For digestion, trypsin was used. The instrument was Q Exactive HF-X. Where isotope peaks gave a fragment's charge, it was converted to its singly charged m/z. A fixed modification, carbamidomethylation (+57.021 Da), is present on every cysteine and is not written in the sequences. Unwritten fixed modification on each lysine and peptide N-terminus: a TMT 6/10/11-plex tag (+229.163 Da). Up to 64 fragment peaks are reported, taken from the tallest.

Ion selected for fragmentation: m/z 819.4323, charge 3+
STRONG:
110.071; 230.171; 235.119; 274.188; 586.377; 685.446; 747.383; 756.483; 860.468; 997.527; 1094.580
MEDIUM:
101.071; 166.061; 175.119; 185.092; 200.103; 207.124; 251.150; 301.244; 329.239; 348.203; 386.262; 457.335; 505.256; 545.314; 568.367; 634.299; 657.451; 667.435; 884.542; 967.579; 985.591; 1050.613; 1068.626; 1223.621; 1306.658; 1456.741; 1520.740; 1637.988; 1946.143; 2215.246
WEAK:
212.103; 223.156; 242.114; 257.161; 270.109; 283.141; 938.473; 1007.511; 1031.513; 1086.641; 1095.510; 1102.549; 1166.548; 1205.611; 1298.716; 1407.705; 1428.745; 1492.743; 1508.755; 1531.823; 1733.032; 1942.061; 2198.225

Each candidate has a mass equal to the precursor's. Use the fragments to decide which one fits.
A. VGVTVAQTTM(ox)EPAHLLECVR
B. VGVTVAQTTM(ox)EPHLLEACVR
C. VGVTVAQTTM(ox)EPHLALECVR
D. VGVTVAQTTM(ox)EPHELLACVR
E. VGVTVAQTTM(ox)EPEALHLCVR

B. Counting the matched b and y ions gives 13 for A, 17 for B, 15 for C, 15 for D and 13 for E.

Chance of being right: 99%
Labelled peaks:
ion	m/z
imm(Q)	101.07
imm(H)	110.07
y1	175.12
internal AQ	200.10
internal PH-CO	207.12
internal HL-CO	223.16
intact tag	230.17
internal PH	235.12
internal HL	251.15
y2-NH3	257.16
y2	274.19
a1	301.24
b1	329.24
internal PHL	348.20
b2	386.26
a3	457.34
y4	505.26
b4-H2O	568.37
b4	586.38
y5	634.30
a5	657.45
b5-H2O	667.44
b5	685.45
y6	747.38
b6	756.48
y7	860.47
b7	884.54
b8-H2O	967.58
b8	985.59
y8	997.53
b9-H2O	1068.63
b9	1086.64
y9	1094.58
y10-H2O	1205.61
y10	1223.62
b11-CH4SO	1298.72
y11-CH4SO	1306.66
y12-CH4SO	1407.71
y13-CH4SO	1508.76